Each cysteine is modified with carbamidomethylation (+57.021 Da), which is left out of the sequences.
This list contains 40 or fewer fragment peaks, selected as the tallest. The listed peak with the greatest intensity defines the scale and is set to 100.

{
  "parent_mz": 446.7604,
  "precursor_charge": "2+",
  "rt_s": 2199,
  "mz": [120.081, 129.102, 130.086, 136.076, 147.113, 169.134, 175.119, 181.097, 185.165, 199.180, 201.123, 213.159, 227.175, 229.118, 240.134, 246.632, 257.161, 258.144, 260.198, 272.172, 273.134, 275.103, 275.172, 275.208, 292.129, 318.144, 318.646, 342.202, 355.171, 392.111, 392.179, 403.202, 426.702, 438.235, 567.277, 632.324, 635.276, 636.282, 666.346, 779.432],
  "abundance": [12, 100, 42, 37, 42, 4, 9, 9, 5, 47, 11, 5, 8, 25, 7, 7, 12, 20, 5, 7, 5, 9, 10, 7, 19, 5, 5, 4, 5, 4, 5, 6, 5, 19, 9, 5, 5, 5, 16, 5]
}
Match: IIVEYQK
Match confidence: almost certain
Chemical formula: C42H69N9O12
Explained intensity: 77%
Cleavages seen: 6 of 6
Protein: Lipoprotein, putative (TDE_2185, Q73KN2)
Position in protein: 52-58
Explained peaks: y1-H2O at 129.10, y1-NH3 at 130.09, imm Y at 136.08, y1 at 147.11, int IV-CO at 185.17, a2 at 199.18, int VE-CO at 201.12, int IV at 213.16, b2 at 227.18, int VE at 229.12, y2-H2O at 257.16, y2-NH3 at 258.14, y2 at 275.17, int YQ at 292.13, int IVE at 342.20, int VEY at 392.18, y3 at 438.24, y4 at 567.28, y5 at 666.35, y6 at 779.43

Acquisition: Source species: Treponema denticola ATCC 35405. Sample details: strain: ATCC 35405. The proteins were cleaved with trypsin. The mass spectrometer was Q Exactive.